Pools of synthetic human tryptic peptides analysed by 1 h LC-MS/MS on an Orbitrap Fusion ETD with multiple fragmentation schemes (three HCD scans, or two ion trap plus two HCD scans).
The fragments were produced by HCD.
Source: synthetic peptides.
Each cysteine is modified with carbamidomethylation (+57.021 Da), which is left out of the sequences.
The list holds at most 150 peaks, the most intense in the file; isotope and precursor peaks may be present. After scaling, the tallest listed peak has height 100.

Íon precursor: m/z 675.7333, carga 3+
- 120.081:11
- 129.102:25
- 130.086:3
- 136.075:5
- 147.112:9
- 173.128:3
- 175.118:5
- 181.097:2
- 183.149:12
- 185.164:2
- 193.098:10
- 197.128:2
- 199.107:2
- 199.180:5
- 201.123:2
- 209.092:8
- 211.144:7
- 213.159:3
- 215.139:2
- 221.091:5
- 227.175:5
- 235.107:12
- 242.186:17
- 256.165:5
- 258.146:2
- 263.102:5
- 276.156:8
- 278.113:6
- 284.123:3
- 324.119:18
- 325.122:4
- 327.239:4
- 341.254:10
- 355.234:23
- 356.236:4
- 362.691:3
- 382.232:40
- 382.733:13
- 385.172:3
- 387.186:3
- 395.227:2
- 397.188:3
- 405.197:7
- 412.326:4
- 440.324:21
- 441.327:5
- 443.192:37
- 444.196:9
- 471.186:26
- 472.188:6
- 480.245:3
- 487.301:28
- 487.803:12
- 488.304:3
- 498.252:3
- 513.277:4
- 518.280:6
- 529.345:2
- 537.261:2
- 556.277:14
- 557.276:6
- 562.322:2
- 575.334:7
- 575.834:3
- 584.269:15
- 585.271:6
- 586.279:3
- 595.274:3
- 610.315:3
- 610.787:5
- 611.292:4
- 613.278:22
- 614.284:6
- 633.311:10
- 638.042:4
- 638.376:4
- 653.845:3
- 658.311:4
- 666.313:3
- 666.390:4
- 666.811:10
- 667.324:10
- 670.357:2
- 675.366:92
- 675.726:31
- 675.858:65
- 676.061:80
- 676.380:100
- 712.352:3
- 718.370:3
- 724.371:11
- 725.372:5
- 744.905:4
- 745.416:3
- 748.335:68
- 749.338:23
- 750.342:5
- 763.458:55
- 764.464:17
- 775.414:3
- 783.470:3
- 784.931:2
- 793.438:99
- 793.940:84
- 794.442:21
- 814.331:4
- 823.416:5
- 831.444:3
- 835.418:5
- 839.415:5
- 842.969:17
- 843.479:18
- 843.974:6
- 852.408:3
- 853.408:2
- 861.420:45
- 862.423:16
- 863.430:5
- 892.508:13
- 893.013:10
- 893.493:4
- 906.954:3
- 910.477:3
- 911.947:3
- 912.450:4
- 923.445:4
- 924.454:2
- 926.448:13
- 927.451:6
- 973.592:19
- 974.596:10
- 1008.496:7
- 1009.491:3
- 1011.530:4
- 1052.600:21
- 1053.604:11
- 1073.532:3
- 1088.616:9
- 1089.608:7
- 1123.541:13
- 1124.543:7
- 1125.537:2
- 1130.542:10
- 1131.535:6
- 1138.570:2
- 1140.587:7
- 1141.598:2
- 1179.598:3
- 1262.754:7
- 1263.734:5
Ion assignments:
| m/z | ion |
|---|---|
| 793.438 | y14++ |
| 793.940 | y14++ isotope |
| 763.458 | y6 |
| 382.232 | y6++ |
| 487.301 | y8++ |
| 355.234 | int(QLL) |
| 613.278 | int(PGETID) |
| 1052.600 | b10 |
| 794.442 | y14++ 2nd isotope |
| 440.324 | b4 |
| 973.592 | y8 |
| 842.969 | y15++ |
| 764.464 | y6 isotope |
| 242.186 | b2 |
| 382.733 | y6++ isotope |
| 892.508 | y16++ |
| 487.803 | y8++ isotope |
| 1053.604 | b10 isotope |
| 974.596 | y8 isotope |
| 893.013 | y16++ isotope |
| 341.254 | b3 |
| 1088.616 | y9 |
| 575.334 | b11++ |
| 614.284 | int(PGETID) isotope |
| 441.327 | b4 isotope |
| 175.118 | y1 |
| 638.376 | y17+++ isotope |
| 327.239 | int(KVV) |
| 744.905 | y13++ |
| 356.236 | int(QLL) isotope |
| 638.042 | y17+++ |
| 412.326 | a4 |
| 385.172 | int(PGET) |
| 284.123 | int(PGE) |
| 575.834 | b11++ isotope |
| 488.304 | y8++ 2nd isotope |
| 784.931 | y14-NH3++ |
| 529.345 | y4 |
| 562.322 | y15+++ |
Rank 1: LKVVPGETIDPIPHQLLR, probability 99%
Modified residues: none
Formula: C93H157N25O25
Calculated monoisotopic mass: 2024.1782 Da
Precursor error: -0.1 ppm
Measured neutral mass: 2024.178 Da